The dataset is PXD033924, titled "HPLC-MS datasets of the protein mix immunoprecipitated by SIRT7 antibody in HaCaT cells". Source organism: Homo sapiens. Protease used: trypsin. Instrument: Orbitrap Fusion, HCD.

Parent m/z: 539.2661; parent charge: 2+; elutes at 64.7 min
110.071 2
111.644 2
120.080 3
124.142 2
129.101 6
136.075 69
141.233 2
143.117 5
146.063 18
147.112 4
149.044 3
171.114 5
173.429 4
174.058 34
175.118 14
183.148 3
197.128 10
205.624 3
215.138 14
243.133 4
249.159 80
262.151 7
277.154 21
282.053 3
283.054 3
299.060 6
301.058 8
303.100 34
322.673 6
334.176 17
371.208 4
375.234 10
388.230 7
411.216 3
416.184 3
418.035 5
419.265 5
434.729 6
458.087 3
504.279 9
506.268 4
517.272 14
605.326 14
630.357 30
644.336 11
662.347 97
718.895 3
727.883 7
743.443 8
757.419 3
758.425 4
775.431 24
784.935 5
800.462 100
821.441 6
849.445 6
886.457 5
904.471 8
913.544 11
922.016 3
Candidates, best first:
1) [+42.0106]-MEIGTEISR, probability 99%
Modifications: acetylation on the N-terminus
Molecular formula: C44H76N12O17S
Theoretical neutral mass: 1076.5172 Da
Matched intensity: 37%
Order not fixed by the main ion series: none
Annotation: {"146.06": "a(1)", "174.06": "b(1)", "175.12": "y(1)", "262.15": "y(2)", "303.10": "b(2)", "322.67": "y(6)-18^2", "375.23": "y(3)", "416.18": "b(3)", "504.28": "y(4)", "605.33": "y(5)", "644.34": "y(6)-18", "662.35": "y(6)", "757.42": "y(7)-18", "775.43": "y(7)", "886.46": "y(8)-18", "904.47": "y(8)"}
Probable co-eluting peptide: YLGLLENVR, charge 2, m/z 538.81; its peaks: b(2) 277.15, b(3) 334.18, y(3) 388.23, y(4) 517.27, y(5) 630.36, y(6) 743.44, y(7) 800.46, y(8) 913.54